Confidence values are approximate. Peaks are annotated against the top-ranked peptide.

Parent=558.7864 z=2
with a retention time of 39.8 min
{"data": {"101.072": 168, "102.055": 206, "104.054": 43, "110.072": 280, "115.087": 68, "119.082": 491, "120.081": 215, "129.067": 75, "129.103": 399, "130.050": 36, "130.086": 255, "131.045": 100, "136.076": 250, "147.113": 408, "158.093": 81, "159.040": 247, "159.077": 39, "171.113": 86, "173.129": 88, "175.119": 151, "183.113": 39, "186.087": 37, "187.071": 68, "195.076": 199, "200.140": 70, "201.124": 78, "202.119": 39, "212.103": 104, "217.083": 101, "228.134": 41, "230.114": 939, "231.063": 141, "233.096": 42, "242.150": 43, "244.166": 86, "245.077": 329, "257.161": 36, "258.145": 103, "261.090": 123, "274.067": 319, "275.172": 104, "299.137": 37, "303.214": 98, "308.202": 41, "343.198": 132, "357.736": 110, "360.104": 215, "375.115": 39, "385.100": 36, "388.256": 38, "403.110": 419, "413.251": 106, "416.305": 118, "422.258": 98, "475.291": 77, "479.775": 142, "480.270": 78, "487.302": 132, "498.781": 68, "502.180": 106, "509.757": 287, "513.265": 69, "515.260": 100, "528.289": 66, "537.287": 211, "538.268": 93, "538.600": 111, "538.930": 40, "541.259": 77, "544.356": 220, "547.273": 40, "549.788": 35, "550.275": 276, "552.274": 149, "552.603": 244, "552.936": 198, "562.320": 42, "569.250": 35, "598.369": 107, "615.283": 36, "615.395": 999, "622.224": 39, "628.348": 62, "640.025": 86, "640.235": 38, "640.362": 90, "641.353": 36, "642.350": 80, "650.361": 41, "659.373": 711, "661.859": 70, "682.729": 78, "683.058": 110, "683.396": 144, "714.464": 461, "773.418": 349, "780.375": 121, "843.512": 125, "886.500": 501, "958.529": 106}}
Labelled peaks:
147.11  y1
303.21  y2
416.31  y3
544.36  y4
615.40  y5
308.20  y5++
714.46  y6
357.74  y6++
843.51  y7
422.26  y7++
958.53  y8
479.78  y8++
159.04  b1
274.07  b2
403.11  b3
502.18  b4
129.10  y1-H2O
130.09  y1-NH3
598.37  y5-NH3
413.25  y7-H2O++
385.10  b3-H2O
131.05  a1
375.12  a3
549.79  prec-H2O++
550.28  prec-NH3++
101.07  imm(Q)
102.06  imm(E)
Call: (+43.01)-DDEVAQLRK
How sure: very likely
Other candidates: none
Modified residues: carbamylation on the N-terminus | Theoretical neutral mass: 1115.5571 Da | Precursor error: +1.0 ppm | Intensity explained: 37% | Bonds covered: 8 of 8 | Organism: Mus musculus | Residues whose order the peaks leave open: none

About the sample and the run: Sample species: Mus musculus. The sample: strain: C57BL/10J; extract: SDS lysate, MED FASP LysC and trypsin digest. The digest was prepared with trypsin. Acquired on Q Exactive HF with HCD.